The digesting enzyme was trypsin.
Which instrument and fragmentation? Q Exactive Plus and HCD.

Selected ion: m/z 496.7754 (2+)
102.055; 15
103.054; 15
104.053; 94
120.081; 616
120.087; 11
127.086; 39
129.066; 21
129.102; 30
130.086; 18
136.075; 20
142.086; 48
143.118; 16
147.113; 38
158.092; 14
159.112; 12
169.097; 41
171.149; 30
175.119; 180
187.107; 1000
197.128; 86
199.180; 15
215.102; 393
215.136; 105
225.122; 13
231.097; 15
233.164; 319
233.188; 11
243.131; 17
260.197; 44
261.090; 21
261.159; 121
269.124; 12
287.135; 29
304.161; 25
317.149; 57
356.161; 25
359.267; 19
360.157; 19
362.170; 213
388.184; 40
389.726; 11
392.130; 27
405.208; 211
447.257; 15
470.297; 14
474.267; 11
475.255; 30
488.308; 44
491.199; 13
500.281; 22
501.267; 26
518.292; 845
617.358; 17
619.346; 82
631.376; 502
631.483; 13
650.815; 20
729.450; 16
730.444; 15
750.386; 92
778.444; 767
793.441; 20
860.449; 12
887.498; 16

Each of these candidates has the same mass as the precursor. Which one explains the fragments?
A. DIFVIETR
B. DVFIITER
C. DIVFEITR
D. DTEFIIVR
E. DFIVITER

DVFIITER, labeled B. Matched b and y ions stand at 5 for A, 10 for B, 3 for C, 1 for D and 7 for E.

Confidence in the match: 0.99
Fragment assignments:
mz,ion
187.107,a2
518.292,y4
778.444,y6
120.081,immonium F
631.376,y5
215.102,b2
233.164,internal-FI-CO
362.170,b3
405.208,y3
175.119,y1
261.159,internal-FI
215.136,internal-IT
197.128,internal-IT-H2O
388.184,y3-NH3
475.255,b4
287.135,y2-NH3
501.267,y4-NH3
304.161,y2
500.281,y4-H2O
102.055,immonium E
231.097,internal-TE
447.257,a4
158.092,y1-NH3
389.726,y6++